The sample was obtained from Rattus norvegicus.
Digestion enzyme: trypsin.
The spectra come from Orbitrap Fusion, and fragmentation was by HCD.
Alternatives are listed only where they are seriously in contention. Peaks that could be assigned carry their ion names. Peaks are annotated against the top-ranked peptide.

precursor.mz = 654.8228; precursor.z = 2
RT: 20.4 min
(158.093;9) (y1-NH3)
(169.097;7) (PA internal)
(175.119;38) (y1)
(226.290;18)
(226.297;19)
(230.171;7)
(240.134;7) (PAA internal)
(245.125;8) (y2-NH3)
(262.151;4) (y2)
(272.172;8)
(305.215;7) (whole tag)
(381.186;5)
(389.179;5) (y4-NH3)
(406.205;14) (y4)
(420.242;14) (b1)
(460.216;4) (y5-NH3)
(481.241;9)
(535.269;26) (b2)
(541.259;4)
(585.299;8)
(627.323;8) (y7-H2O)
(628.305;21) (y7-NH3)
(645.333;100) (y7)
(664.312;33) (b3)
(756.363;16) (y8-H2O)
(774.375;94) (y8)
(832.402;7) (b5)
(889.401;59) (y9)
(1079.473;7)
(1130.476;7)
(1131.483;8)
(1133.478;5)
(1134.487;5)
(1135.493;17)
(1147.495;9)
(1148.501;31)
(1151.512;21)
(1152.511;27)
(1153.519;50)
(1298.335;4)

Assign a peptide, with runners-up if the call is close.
{"[+304.2071]-DDEPAAGSSR": "99%"}

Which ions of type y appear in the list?
y1, y2, y4, y7, y8 and y9.

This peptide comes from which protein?
Rab11 family-interacting protein 5 (Rab11fip5, A0A0G2K1W1), residues 6 to 15.

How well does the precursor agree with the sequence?
Expected m/z 654.8212; deviation +2.5 ppm.